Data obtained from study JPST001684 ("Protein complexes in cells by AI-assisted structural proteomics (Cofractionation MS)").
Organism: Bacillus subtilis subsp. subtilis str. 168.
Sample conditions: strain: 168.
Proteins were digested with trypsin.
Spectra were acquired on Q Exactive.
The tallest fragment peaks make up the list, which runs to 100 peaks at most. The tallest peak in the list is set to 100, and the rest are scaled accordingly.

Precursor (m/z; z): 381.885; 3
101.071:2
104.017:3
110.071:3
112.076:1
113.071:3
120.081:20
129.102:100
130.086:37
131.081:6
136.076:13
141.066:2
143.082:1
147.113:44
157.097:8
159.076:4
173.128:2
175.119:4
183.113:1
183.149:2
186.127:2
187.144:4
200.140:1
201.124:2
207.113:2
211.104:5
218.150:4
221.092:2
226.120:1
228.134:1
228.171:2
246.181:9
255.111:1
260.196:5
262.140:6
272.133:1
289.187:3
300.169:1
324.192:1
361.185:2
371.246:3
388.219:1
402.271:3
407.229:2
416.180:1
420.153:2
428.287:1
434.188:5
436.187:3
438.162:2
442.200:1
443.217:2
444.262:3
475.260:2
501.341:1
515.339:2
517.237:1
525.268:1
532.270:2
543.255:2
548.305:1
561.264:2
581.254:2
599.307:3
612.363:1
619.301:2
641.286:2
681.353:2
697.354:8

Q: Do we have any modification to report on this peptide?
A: No, none.

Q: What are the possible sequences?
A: KVTVPSGEQAK
Reliability: 98%

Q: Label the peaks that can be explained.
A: imm Q (101.071) | y1-18 (129.102) | y1-17 (130.086) | y1 (147.113) | y2-18 (200.140) | y2-17 (201.124) | y2 (218.150) | b2 (228.171) | b4 (428.287) | y5 (532.270) | b6 (612.363) | y6 (619.301)

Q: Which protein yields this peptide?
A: 3-dehydroquinate synthase (aroB, P31102), residues 67 to 77.